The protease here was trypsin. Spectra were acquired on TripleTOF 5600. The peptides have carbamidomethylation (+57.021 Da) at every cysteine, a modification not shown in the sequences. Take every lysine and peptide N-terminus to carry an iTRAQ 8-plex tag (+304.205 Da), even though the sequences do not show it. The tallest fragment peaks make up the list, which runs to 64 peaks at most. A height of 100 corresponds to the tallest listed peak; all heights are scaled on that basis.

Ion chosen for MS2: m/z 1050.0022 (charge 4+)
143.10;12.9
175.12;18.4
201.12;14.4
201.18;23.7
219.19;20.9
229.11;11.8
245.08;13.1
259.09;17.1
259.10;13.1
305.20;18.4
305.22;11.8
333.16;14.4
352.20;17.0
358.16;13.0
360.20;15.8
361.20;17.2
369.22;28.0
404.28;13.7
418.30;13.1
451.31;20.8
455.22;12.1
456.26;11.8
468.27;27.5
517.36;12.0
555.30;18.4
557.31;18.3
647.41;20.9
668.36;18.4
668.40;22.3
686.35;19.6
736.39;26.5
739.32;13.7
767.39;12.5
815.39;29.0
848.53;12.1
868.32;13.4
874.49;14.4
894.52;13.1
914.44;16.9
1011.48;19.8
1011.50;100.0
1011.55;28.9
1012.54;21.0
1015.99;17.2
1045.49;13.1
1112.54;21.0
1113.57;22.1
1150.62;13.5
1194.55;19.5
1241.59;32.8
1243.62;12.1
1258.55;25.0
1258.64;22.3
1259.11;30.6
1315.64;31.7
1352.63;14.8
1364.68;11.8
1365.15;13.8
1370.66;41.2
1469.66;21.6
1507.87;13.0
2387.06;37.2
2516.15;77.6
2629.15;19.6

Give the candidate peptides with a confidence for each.
YSLPEQQEQQLHEDLEDEIVVEETPVEETSPPR
Estimated confidence: confident

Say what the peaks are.
- 175.12: y1
- 369.22: y3
- 456.26: y4
- 557.31: y5
- 686.35: y6
- 815.39: y7
- 914.44: y8
- 1011.50: y9
- 1112.54: y10
- 1241.59: y11
- 1370.66: y12
- 468.27: b1
- 555.30: b2
- 668.40: b3
- 1150.62: b7
- 2516.15: b18
- 1364.68: b20(2+)
- 352.20: y3-17
- 1352.63: y12-18
- 201.12: internal SL
- 245.08: internal ED
- 358.16: internal EDL

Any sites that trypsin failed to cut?
Zero missed sites.

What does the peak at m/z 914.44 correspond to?
The peak at m/z 914.44 comes from y8, that is, the last 8 residues (VEETSPPR), charge 1+.

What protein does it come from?
G3BP-like protein (Ahy_A06g027802, A0A445CPT4), residues 171 to 203.

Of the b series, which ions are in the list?
b1, b2, b3, b7, b18 and b20.